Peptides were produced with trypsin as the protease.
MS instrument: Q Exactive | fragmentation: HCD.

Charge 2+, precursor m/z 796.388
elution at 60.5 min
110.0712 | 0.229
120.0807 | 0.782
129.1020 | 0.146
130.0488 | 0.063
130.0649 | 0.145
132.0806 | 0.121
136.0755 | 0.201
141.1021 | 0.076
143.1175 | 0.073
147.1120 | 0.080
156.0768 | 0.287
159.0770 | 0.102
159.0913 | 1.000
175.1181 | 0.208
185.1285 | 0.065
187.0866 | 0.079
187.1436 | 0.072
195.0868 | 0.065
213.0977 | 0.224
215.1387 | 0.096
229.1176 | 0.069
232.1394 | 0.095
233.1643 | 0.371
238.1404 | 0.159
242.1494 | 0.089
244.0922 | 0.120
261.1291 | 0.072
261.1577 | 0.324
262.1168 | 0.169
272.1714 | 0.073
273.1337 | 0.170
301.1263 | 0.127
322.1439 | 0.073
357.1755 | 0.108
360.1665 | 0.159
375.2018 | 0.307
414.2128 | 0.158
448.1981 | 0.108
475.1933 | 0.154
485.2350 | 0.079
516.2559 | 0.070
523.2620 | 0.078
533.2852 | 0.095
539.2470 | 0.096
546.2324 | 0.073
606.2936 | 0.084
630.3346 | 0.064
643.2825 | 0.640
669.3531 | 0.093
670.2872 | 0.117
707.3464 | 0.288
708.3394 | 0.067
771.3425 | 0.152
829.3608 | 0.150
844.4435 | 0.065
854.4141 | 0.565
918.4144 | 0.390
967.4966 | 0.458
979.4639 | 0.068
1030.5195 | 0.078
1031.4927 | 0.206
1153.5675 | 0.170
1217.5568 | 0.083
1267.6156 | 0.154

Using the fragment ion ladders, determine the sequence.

The neutral mass calculated from the precursor m/z 796.388 and charge 2+ is 1590.761 Da.

For the y series, read from the C-terminus and start from water plus a proton (19.018):
y1 175.1181: +156.1003 = R
y2 232.1394: +57.0213 = G
y4 523.2620: +291.1226 = a gap that may be Q + Y (this step gives no order)
y5 670.2872: +147.0252 = M(+15.99)
y6 771.3425: +101.0553 = T
y7 918.4144: +147.0719 = F
y8 1031.4927: +113.0783 = L/I
y9 1217.5568: +186.0641 = W
From the last y ion up to MH+: 374.21 = a gap, not read here

b series, read from the N-terminus, beginning at a proton (1.007):
b2 261.1577: +260.1504 = a gap that may be F + L/I (this step gives no order)
b3 375.2018: +114.0441 = N

That gives (260.1504 Da)NWLFTM(ox)(291.1226 Da)GR; these steps do not settle the rest. I and L are not distinguished.

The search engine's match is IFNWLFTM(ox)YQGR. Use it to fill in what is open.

IF accounts for the 260.1504 gap (calc. 260.152).
YQ accounts for the 291.1226 gap (calc. 291.122).
The peptide's calculated mass is 1590.765 Da.

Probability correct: 99%
Fragment annotation:
175.1181: y1
232.1394: y2
523.2620: y4
670.2872: y5
771.3425: y6
918.4144: y7
1031.4927: y8
516.2559: y8^2
1217.5568: y9
261.1577: b2
375.2018: b3
606.2936: y5-64
707.3464: y6-64
854.4141: y7-64
967.4966: y8-64
1153.5675: y9-64
1267.6156: y10-64
233.1643: a2
414.2128: int. NWL
448.1981: int. FNW
120.0807: imm. F
136.0755: imm. Y
159.0913: imm. W